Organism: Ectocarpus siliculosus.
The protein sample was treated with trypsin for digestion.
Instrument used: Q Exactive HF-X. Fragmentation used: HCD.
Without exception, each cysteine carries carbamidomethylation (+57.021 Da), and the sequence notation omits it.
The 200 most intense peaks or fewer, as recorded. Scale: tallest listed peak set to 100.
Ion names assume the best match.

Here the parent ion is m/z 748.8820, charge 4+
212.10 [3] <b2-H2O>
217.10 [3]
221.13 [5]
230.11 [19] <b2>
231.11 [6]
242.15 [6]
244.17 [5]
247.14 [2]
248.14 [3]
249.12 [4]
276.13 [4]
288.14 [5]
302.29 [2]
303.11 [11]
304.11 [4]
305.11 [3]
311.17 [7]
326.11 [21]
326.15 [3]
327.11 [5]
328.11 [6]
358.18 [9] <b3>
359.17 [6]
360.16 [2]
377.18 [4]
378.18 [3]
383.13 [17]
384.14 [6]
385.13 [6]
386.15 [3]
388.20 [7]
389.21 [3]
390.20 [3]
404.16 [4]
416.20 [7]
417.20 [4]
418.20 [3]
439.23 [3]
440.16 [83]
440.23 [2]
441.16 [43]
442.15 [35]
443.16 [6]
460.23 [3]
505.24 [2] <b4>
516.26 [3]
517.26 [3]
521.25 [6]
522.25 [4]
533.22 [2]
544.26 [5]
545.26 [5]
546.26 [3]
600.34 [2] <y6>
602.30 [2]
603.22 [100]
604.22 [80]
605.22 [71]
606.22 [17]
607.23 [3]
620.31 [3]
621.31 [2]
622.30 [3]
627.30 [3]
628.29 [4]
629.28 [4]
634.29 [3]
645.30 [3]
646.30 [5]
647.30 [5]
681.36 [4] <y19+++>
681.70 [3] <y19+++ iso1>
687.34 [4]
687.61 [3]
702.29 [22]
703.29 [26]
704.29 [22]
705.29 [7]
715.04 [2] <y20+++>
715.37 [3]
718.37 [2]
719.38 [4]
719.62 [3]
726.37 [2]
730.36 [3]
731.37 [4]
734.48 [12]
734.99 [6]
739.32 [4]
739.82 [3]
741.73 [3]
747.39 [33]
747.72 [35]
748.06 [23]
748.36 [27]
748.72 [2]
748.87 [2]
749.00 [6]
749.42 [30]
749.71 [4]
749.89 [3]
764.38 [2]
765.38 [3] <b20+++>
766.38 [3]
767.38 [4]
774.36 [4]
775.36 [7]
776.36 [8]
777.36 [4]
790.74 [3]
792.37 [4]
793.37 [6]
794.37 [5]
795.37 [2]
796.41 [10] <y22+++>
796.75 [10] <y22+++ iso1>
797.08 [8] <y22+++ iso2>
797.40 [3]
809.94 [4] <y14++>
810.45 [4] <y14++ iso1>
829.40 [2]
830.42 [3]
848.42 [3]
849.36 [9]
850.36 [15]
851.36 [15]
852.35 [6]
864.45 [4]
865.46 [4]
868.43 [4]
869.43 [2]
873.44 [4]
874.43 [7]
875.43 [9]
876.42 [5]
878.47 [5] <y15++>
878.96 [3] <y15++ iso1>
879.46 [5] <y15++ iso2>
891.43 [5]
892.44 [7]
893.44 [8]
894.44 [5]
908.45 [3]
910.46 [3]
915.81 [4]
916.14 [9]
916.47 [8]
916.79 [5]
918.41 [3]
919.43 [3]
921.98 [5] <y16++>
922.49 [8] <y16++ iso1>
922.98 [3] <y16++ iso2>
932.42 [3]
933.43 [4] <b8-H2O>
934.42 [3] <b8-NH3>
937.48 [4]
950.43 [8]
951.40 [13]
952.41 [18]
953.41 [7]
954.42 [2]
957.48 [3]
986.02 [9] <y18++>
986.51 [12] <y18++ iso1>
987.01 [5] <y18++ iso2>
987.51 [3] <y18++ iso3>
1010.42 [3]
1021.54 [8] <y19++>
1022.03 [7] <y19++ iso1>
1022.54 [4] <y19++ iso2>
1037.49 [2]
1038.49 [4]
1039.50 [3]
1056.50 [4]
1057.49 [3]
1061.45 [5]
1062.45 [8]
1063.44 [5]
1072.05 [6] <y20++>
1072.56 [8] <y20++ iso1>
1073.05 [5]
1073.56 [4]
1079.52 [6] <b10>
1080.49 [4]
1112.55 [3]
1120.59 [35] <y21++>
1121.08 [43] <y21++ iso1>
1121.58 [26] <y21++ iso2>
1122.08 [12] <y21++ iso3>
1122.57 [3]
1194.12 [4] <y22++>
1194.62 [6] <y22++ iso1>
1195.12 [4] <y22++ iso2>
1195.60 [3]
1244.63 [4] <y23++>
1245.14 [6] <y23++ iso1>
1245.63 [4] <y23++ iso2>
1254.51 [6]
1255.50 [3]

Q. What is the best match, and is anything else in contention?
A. TQQFTFPTAGASHYERPLNFVGTAPVR 0.99

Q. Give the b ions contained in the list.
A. b2, b3, b4, b10 and b20.